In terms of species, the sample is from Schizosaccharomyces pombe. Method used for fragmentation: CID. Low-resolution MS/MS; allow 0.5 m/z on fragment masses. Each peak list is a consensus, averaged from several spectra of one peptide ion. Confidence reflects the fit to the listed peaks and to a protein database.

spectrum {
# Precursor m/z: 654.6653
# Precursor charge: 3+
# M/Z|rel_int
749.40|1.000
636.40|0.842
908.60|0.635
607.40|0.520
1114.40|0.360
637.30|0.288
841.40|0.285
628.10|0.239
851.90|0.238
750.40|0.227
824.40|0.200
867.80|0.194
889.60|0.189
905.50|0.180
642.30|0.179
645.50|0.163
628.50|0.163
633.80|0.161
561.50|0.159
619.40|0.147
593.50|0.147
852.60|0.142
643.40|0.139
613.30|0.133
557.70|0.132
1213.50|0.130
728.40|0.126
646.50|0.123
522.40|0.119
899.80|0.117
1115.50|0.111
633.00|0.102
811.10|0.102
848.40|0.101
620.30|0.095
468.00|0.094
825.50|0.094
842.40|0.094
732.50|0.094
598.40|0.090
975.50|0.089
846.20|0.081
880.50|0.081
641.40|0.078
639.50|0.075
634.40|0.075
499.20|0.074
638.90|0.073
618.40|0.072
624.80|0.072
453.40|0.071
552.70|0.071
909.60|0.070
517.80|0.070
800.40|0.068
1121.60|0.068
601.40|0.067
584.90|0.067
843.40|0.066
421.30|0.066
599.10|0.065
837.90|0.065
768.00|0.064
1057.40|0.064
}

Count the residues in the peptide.
18 residues long.

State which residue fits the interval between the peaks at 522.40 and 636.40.
The residue mass of asparagine (N) is 114.04, which matches the gap of 114.00.

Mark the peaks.
522.40 [y(4)]; 636.40 [y(5)]; 749.40 [y(6)]; 848.40 [y(7)]; 905.50 [y(8)]; 453.40 [y(8)++]; 517.80 [y(9)++]; 1121.60 [y(10)]; 561.50 [y(10)++]; 732.50 [y(13)++]; 768.00 [y(14)++]; 889.60 [y(16)++]; 499.20 [b(5)]; 613.30 [b(6)]; 728.40 [b(7)]; 841.40 [b(8)]; 1057.40 [b(10)]; 1114.40 [b(11)]; 557.70 [b(11)++]; 1213.50 [b(12)]; 607.40 [b(12)++]; 851.90 [b(16)++]; 908.60 [b(17)++]; 824.40 [b(8)-NH3]; 598.40 [b(12)-H2O++]; 637.30 [y(5) 13C]; 750.40 [y(6) 13C]; 825.50 [b(8)-NH3 13C]; 842.40 [b(8) 13C]; 1115.50 [b(11) 13C]

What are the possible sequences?
ALENANDISEGVLNDFLK (99%)

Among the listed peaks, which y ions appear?
y4, y5, y6, y7, y8, y9, y10, y13, y14 and y16.

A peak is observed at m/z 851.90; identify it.
m/z 851.90 is b(16)++: the first 16 residues (ALENANDISEGVLNDF), charge 2+.

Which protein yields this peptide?
Nucleolar protein 56 (nop56, O94514), residues 59 to 76.